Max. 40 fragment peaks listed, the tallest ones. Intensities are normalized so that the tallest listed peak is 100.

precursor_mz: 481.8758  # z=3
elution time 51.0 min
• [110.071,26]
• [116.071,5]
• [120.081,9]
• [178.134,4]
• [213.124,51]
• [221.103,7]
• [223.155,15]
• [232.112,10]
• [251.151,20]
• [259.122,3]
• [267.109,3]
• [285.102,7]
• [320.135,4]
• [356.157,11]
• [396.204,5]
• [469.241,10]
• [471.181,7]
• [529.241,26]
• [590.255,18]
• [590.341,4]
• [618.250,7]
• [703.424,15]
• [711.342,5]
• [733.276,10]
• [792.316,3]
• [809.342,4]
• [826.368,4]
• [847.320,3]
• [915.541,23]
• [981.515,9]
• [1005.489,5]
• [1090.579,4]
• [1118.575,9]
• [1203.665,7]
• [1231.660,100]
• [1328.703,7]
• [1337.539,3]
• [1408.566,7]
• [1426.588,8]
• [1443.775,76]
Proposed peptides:
1) HM[+15.9949]WFDNQIHEA, very strong, 99%
Modifications: oxidation on M2
Formula: C64H86N18O19S
Calculated monoisotopic mass: 1442.6037 Da
Mass error: +1.3 ppm
Order not fixed by the main ion series: H1-M2, H9-A11
Peak annotations: 356.157 y3 +HEA, 469.241 y4 +I, 711.342 y6 +NQ, 826.368 y7 +D, 285.102 b2 +HM[+15.9949], 471.181 b3 +W, 618.250 b4 +F, 733.276 b5 +D, 847.320 b6 +N, 809.342 y7-NH3, 221.103 b2-CH4SO, 1337.539 b10-NH3, 590.255 a4, 110.071 H immonium, 120.081 F immonium
Probably mixed in: HLYDPKNHILPP/3 at m/z 481.93, with 116.071 y1, 213.124 y2, 251.151 b2, 529.241 b4, 915.541 y8, 1005.489 b8, 1118.575 b9, 1231.660 b10, 1328.703 b11

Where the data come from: In terms of species, the sample is from Homo sapiens. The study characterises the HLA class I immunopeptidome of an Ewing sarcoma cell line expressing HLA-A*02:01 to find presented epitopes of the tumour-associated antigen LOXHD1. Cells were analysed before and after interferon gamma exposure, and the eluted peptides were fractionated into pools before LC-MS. Recorded for this sample: run type: fraction series; strain: SK-N-MC expressing HLA-A*02:01; material: cells; health: Ewing sarcoma; treatment: untreated; extract: HLA class I peptides (bb7.2 immunoprecipitation); fraction: 2. The workflow contained no protease digestion step. Mass spectrometer: Orbitrap Fusion.